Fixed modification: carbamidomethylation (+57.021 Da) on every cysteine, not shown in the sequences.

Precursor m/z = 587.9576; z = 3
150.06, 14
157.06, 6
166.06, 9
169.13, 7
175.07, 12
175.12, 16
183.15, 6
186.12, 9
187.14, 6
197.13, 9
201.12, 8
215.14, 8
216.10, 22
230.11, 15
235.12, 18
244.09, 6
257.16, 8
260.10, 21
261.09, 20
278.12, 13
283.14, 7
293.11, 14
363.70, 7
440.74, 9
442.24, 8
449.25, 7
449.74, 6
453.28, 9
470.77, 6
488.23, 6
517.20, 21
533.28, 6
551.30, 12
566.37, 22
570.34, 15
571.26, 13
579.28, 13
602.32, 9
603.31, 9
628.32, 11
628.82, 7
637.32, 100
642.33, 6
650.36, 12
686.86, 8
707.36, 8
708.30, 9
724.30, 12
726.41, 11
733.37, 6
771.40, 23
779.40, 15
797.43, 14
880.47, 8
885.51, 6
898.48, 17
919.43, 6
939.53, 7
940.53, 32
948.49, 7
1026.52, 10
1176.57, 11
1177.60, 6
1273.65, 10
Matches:
1) SSSQVPPMLQDTDKTK 90%
Modified residues: none
Molecular formula: C73H124N20O28S
Precursor mass error: -5.9 ppm
Matched intensity: 22%
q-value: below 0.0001
Fragment annotation: b2-H2O at 157.06; b2 at 175.07; b3-H2O at 244.09; y11-H2O(2+) at 628.32; y11-NH3(2+) at 628.82; y11(2+) at 637.32; y12(2+) at 686.86; y6 at 707.36; y8 at 948.49; y11 at 1273.65

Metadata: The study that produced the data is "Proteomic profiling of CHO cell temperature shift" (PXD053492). The analysed material came from Cricetulus griseus. The sample: strain: CHO-K1 (monoclonal antibody producing); material: cells; medium: SFM-II; treatment: temperature shift to 31 °C. enzyme=trypsin. Precursors were fragmented using HCD; instrument: Orbitrap Eclipse.